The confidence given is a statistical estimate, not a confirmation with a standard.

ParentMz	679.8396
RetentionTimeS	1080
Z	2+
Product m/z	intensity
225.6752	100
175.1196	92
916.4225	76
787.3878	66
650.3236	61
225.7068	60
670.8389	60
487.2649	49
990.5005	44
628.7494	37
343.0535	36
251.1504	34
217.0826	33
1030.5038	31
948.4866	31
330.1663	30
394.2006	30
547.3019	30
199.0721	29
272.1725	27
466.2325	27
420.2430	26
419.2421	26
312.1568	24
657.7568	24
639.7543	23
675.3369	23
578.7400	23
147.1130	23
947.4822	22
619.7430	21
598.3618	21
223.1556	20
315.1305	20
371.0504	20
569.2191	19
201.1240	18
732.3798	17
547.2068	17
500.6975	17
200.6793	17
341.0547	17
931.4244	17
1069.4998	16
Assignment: ESLLEHYGGTPR (prob. 0.99)
Calculated monoisotopic mass: 1357.6626 Da | Backbone bonds with an ion: 8 of 11 | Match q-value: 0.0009
Fragment ions: 175.1196 y1, 916.4225 y8, 787.3878 y7, 650.3236 y6, 670.8389 p-H2O²⁺, 487.2649 y5, 217.0826 b2, 330.1663 b3, 394.2006 y7²⁺, 199.0721 b2-H2O, 272.1725 y2, 312.1568 b3-H2O, 201.1240 SL internal, 1069.4998 b10-H2O

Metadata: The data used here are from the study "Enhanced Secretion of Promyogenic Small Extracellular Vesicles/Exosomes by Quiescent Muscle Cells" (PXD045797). The biological material was derived from Mus musculus. Experimental condition: strain: C2C12A2 myoblast subclone; material: small extracellular vesicles (exosomes) from culture supernatant; extract: ultracentrifugation exosome pellet, SDS-PAGE in-gel trypsin digest. The proteins underwent trypsin digestion. Instrument: Orbitrap Exploris 240; fragmentation: HCD.